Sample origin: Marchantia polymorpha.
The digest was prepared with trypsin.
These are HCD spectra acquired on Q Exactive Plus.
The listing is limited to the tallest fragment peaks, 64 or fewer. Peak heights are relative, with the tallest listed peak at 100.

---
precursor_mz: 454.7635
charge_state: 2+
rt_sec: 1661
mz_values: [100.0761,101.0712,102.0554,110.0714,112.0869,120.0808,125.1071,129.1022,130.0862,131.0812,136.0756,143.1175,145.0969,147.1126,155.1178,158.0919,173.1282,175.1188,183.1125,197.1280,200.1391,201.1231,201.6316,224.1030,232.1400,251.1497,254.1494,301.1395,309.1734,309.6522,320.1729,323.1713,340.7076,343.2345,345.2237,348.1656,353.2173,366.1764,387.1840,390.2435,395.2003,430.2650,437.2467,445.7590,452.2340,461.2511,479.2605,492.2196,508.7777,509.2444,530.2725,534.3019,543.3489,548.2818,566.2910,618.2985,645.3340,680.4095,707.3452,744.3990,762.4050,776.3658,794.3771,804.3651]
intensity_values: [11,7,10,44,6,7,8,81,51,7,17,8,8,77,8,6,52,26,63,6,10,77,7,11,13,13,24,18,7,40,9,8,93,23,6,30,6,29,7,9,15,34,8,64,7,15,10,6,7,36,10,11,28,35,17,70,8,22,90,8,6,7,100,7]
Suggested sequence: EVHLSPVK, confident, 99%
Mods: none
Calculated monoisotopic mass: 907.5127 Da
Explained intensity: 51%
Bond coverage: 6 of 7
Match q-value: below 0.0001
Protein: peptidylprolyl isomerase (AXG93_2210s1150, A0A176VY03)
Position in protein: 176-183
Observed mass: 907.512 Da
Stretches of unproven order: P6-V7
Marked peaks: 147.11 (y1) | 343.23 (y3) | 430.27 (y4) | 543.35 (y5) | 680.41 (y6) | 340.71 (y6^2+) | 390.24 (y7^2+) | 366.18 (b3) | 479.26 (b4) | 566.29 (b5) | 129.10 (y1-18) | 130.09 (y1-17) | 348.17 (b3-18) | 461.25 (b4-18) | 548.28 (b5-18) | 645.33 (b6-18) | 323.17 (b6-18^2+) | 744.40 (b7-18) | 102.06 (a1) | 201.12 (a2) | 445.76 (prec-18^2+) | 197.13 (int(PV)) | 251.15 (int(HL)) | 437.25 (int(VHLS)) | 110.07 (H immonium)